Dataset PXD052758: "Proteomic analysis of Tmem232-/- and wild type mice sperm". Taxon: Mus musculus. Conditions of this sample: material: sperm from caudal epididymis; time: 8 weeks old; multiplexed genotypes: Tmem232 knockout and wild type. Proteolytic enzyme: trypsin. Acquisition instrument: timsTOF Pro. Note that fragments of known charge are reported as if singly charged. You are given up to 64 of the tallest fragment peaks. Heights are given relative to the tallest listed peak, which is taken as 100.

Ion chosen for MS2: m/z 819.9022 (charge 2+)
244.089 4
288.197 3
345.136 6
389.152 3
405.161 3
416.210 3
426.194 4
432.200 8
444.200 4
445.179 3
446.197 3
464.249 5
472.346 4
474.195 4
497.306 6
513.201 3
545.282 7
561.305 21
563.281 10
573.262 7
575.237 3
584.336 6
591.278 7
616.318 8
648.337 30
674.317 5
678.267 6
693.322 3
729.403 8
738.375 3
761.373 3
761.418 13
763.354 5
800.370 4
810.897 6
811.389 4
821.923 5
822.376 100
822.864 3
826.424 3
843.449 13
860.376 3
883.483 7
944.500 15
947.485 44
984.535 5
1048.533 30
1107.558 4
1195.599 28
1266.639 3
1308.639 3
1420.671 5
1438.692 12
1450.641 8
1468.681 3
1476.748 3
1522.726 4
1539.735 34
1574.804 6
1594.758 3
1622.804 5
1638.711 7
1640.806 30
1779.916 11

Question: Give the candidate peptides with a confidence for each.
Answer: GIC[+57.0215]NSYTNLAIC[+57.0215]PR
How sure: 90%
Other possibilities: none

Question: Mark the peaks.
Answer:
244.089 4 n/a
288.197 3 n/a
345.136 6 n/a
389.152 3 n/a
405.161 3 n/a
416.210 3 n/a
426.194 4 n/a
432.200 8 y3
444.200 4 n/a
445.179 3 b4
446.197 3 n/a
464.249 5 n/a
472.346 4 n/a
474.195 4 n/a
497.306 6 n/a
513.201 3 n/a
545.282 7 y4
561.305 21 n/a
563.281 10 n/a
573.262 7 n/a
575.237 3 n/a
584.336 6 n/a
591.278 7 n/a
616.318 8 y5
648.337 30 n/a
674.317 5 n/a
678.267 6 b6-NH3
693.322 3 n/a
729.403 8 y6
738.375 3 n/a
761.373 3 n/a
761.418 13 n/a
763.354 5 n/a
800.370 4 n/a
810.897 6 parent-H2O 2+
811.389 4 parent-NH3 2+
821.923 5 n/a
822.376 100 n/a
822.864 3 n/a
826.424 3 y7-NH3
843.449 13 y7
860.376 3 n/a
883.483 7 n/a
944.500 15 y8
947.485 44 n/a
984.535 5 n/a
1048.533 30 n/a
1107.558 4 y9
1195.599 28 n/a
1266.639 3 n/a
1308.639 3 y11
1420.671 5 n/a
1438.692 12 n/a
1450.641 8 y12-H2O
1468.681 3 y12
1476.748 3 n/a
1522.726 4 n/a
1539.735 34 n/a
1574.804 6 n/a
1594.758 3 n/a
1622.804 5 n/a
1638.711 7 n/a
1640.806 30 n/a
1779.916 11 n/a